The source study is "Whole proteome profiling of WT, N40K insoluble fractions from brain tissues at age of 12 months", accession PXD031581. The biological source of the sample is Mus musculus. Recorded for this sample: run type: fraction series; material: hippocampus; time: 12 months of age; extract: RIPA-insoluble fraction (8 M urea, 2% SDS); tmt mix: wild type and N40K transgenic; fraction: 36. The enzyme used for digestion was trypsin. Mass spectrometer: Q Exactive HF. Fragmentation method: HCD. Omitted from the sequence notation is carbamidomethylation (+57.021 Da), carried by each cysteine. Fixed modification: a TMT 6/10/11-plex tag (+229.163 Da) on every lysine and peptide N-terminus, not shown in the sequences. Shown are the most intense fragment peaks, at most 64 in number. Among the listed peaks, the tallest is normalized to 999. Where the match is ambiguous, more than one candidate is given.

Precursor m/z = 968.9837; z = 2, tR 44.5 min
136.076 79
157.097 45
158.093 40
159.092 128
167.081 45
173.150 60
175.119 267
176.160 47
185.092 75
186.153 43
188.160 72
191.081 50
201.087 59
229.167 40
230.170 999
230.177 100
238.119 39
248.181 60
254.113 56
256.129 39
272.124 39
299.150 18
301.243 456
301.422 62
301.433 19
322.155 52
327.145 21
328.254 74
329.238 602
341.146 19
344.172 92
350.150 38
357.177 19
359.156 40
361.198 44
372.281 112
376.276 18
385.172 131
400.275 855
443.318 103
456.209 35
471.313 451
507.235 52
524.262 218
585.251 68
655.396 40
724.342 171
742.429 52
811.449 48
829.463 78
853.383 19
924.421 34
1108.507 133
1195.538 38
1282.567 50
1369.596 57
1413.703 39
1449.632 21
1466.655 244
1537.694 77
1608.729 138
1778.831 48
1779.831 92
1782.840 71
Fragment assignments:
mz,ion
175.119,y1
361.198,y2
524.262,y3
724.342,y5
853.383,y6
924.421,y7
1108.507,y9
1195.538,y10
1282.567,y11
1369.596,y12
1466.655,y13
1537.694,y14
1608.729,y15
329.238,b1
400.275,b2
471.313,b3
655.396,b5
742.429,b6
829.463,b7
1413.703,b13
158.093,y1-NH3
344.172,y2-NH3
507.235,y3-NH3
1449.632,y13-NH3
811.449,b7-H2O
301.243,a1
372.281,a2
443.318,a3
157.097,internal PS-CO
167.081,internal PS-H2O
185.092,internal PS
201.087,internal AE
238.119,internal APS-H2O
254.113,internal PSS-H2O
256.129,internal APS
272.124,internal PSS
322.155,internal YW-CO
350.150,internal YW
359.156,internal PSSS
385.172,internal PSAE
456.209,internal PSSSP
585.251,internal PSAEAE
136.076,imm. Y
159.092,imm. W
230.170,cleaved tag
Rank 1: VAAPSSSPSAEAEYWR - high, 99%
Chemical formula: C83[13C]4H130N21[15N]O28
Calculated mass: 1935.9529 Da
Intensity explained: 87%
Bond coverage: 13 of 15
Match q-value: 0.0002
Order taken from the database: P8-S9, A12-E13